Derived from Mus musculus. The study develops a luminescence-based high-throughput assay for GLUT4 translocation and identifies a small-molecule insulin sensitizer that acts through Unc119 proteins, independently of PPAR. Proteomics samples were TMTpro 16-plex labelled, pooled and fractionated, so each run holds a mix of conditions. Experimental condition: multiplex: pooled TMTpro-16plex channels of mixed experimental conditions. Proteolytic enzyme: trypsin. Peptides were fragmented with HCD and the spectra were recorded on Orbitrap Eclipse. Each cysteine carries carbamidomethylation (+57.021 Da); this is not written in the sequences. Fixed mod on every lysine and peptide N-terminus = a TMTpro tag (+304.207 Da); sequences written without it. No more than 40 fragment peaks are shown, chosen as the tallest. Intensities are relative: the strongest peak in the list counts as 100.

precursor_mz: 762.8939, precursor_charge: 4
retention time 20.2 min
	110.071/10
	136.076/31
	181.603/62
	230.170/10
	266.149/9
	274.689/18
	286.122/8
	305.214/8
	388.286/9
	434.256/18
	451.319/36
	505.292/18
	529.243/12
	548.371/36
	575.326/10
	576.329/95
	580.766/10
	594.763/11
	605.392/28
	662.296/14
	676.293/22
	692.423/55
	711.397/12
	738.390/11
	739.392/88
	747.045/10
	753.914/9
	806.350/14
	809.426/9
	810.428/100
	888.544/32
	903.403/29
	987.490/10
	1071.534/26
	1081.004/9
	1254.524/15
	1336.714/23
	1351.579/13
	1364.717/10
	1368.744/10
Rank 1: EAAYAPPASGNQNHPGMYPVSGPK (99%)
Mods: only the fixed ones | Monoisotopic mass: 3047.5420 Da | Precursor mass error: +1.5 ppm | Explained intensity: 71% | Backbone bonds with an ion: 13 of 23 | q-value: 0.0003 | Species: Mus musculus | Observed mass: 3047.546 Da
Fragment ions: 110.071 H immonium, 136.076 Y immonium, 266.149 internal APP, 274.689 y2++, 286.122 internal PGM, 305.214 intact tag, 434.256 b1, 451.319 y1, 505.292 b2, 548.371 y2, 576.329 b3, 605.392 y3, 692.423 y4, 711.397 a4, 739.392 b4, 747.045 y19+++, 810.428 b5, 888.544 y6, 987.490 y16++, 1071.534 y18++, 1081.004 b18++, 1336.714 y10